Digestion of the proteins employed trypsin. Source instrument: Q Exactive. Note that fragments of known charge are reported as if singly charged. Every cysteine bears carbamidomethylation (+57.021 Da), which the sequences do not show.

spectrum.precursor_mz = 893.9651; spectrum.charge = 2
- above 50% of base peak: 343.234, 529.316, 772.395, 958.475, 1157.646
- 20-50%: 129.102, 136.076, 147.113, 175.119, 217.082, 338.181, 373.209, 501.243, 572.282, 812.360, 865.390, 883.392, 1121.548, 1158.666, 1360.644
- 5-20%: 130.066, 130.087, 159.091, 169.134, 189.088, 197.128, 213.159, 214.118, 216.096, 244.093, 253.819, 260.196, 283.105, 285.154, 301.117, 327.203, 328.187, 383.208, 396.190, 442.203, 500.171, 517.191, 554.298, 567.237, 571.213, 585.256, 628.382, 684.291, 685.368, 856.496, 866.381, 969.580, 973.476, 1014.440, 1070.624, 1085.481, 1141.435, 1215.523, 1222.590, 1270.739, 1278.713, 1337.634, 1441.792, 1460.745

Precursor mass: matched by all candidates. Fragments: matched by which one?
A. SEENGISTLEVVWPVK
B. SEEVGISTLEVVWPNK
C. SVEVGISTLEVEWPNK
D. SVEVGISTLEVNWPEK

SEENGISTLEVVWPVK, option A. How many b and y ions does each candidate match? 12 for A, 3 for B, 2 for C and 3 for D.

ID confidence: near certain, 99%
Annotated peaks: 129.102 = y1-H2O, 130.087 = y1-NH3, 147.113 = y1, 159.091 = W immonium, 189.088 = a2, 217.082 = b2, 283.105 = internal ENG-H2O, 285.154 = internal NGI, 301.117 = internal ENG, 328.187 = internal EVV, 343.234 = y3, 383.208 = internal VWP, 500.171 = b5-NH3, 517.191 = b5, 529.316 = y4, 628.382 = y5, 856.496 = y7, 969.580 = y8, 1070.624 = y9, 1157.646 = y10, 1270.739 = y11, 1441.792 = y13